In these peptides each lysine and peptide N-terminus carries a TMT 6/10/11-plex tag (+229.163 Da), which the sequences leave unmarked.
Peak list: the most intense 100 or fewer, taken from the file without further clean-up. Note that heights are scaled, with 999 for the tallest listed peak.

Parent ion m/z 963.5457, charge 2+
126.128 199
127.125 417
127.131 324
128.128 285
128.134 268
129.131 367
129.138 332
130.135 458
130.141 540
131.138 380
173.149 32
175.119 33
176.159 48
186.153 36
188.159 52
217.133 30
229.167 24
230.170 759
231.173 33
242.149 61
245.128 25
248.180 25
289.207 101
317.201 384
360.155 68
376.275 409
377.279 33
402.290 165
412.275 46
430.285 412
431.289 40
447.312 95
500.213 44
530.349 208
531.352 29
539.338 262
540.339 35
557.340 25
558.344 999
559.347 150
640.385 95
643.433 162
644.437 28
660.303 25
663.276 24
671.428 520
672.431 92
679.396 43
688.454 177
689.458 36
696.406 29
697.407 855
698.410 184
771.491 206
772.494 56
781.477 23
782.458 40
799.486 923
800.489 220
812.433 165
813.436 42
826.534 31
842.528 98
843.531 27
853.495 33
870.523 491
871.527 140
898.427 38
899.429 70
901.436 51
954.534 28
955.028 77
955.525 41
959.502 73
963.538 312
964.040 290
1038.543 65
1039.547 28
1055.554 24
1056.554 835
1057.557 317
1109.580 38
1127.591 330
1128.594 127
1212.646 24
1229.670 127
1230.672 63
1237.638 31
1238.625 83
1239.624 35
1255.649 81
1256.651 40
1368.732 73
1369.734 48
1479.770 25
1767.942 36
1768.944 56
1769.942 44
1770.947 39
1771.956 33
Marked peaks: y_1 at 376.275; y_2 at 539.338; y_3 at 640.385; y_4 at 697.407; y_5 at 812.433; y_6 at 959.502; y_7 at 1056.554; y_8 at 1127.591; y_9 at 1255.649; y_10 at 1368.732; b_1 at 317.201; b_2 at 430.285; b_3 at 558.344; b_4 at 671.428; b_5 at 799.486; b_6 at 870.523; b_9 at 1229.670; y_4-18 at 679.396; y_7-18 at 1038.543; y_8-18 at 1109.580; y_9-18 at 1237.638; y_9-17 at 1238.625; y_11-17 at 1479.770; b_2-18 at 412.275; b_5-18 at 781.477; b_5-17 at 782.458; b_6-17 at 853.495; b_9-17 at 1212.646; a_1 at 289.207; a_2 at 402.290; a_3 at 530.349; a_4 at 643.433; a_5 at 771.491; a_6 at 842.528; precursor-18^2 at 954.534; precursor-17^2 at 955.028; precursor^2 at 963.538; internal-PF-28 at 217.133; internal-LQ at 242.149; internal-PF at 245.128; internal-PFD at 360.155; whole tag at 230.170; reporter at 126.128; reporter at 127.125; reporter at 127.131; reporter at 128.128; reporter at 128.134; reporter at 129.131; reporter at 129.138; reporter at 130.135; reporter at 130.141; reporter at 131.138; whole tag iso1 at 231.173; y_1 iso1 at 377.279; b_2 iso1 at 431.289; a_3 iso1 at 531.352; y_2 iso1 at 540.339; b_3 iso1 at 559.347; a_4 iso1 at 644.437; b_4 iso1 at 672.431; y_4 iso1 at 698.410; a_5 iso1 at 772.494; b_5 iso1 at 800.489; y_5 iso1 at 813.436; a_6 iso1 at 843.531; b_6 iso1 at 871.527; precursor-17^2 iso1 at 955.525; precursor^2 iso1 at 964.040; y_7-18 iso1 at 1039.547; y_7 iso1 at 1057.557; y_8 iso1 at 1128.594; b_9 iso1 at 1230.672; y_9-17 iso1 at 1239.624; y_9 iso1 at 1256.651; y_10 iso1 at 1369.734
Ranking:
- SLQLQAPFDGTYK (confidence 0.90)
Modified residues: only the fixed ones
Chemical formula: C83[13C]8H142N18[15N]2O25
Precursor mass error: +5.4 ppm
Bond coverage: 12 of 12
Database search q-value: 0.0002
Species: Drosophila melanogaster
Precursor neutral mass: 1925.077 Da

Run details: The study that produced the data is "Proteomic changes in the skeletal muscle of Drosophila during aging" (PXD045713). The sample under study is from Drosophila melanogaster. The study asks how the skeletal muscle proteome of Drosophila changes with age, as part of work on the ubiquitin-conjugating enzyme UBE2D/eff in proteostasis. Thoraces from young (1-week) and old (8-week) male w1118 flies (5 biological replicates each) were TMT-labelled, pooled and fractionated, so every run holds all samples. Experimental condition: run type: fraction series; strain: w1118; material: thorax (skeletal muscle), male; mixed conditions: age 1 week and 8 weeks; fraction: 1. Proteins were cut into peptides with trypsin. Peptides were fragmented with HCD and the spectra were recorded on Orbitrap Fusion.